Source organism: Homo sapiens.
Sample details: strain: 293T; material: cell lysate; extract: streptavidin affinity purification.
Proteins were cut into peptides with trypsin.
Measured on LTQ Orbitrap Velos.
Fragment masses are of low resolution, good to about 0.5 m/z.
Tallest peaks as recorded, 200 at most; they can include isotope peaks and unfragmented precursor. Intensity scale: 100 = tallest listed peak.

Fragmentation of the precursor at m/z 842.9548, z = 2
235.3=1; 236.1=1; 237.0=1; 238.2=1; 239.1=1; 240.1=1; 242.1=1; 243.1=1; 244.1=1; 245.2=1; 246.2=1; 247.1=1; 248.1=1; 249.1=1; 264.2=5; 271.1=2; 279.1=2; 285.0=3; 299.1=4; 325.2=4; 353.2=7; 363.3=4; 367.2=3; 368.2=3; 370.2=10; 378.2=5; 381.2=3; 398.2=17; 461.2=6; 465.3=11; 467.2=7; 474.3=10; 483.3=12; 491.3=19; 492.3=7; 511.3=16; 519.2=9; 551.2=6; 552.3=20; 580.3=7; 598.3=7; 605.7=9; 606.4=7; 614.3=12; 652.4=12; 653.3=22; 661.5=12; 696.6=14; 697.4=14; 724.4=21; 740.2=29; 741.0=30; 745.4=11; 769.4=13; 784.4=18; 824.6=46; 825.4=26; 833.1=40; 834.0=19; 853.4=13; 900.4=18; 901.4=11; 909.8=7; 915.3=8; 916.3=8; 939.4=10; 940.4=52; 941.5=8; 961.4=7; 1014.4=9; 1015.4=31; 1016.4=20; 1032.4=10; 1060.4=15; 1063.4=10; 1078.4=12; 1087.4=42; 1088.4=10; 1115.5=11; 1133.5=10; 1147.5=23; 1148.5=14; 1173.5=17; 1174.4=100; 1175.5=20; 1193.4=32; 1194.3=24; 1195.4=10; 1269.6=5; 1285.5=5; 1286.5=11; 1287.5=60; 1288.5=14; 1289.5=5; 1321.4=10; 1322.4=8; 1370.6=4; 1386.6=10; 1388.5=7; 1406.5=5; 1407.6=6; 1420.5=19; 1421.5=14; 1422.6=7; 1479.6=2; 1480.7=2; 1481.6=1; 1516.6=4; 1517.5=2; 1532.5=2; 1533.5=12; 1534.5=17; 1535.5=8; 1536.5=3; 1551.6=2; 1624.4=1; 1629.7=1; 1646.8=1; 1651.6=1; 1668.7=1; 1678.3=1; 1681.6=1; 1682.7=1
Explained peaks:
279.1	y_2
378.2	y_3
465.3	y_4
552.3	y_5
653.3	y_6
724.4	y_7
853.4	y_8
940.4	y_9
1087.4	y_10
1174.4	y_11
1287.5	y_12
1386.6	y_13
299.1	b_4
398.2	b_5
511.3	b_6
598.3	b_7
745.4	b_8
961.4	b_10
1032.4	b_11
1133.5	b_12
1406.5	b_15
1534.5	b_16
1269.6	y_12-H2O
580.3	b_7-H2O
1014.4	b_11-H2O
1115.5	b_12-H2O
1388.5	b_15-H2O
1516.6	b_16-H2O
271.1	a_4
370.2	a_5
483.3	a_6
941.5	y_9 isotope
1088.4	y_10 isotope
1175.5	y_11 isotope
1288.5	y_12 isotope
1517.5	b_16-H2O isotope
1535.5	b_16 isotope
First choice: LGGAVLSFSEATSSVQK[+4.0251] [0.99]
Mods: a SILAC label on K17
Elemental formula: C73H117[2H]4N19O26
Monoisotopic mass: 1683.8981 Da
Precursor mass error: -1.8 ppm
Matched intensity: 43%
Backbone bonds with an ion: 13 of 16
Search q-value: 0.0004
Protein: Multifunctional protein CAD (CAD, P27708)
Location: 1987-2003
Protein's organism: Homo sapiens
Residues whose order the peaks leave open: L1-A4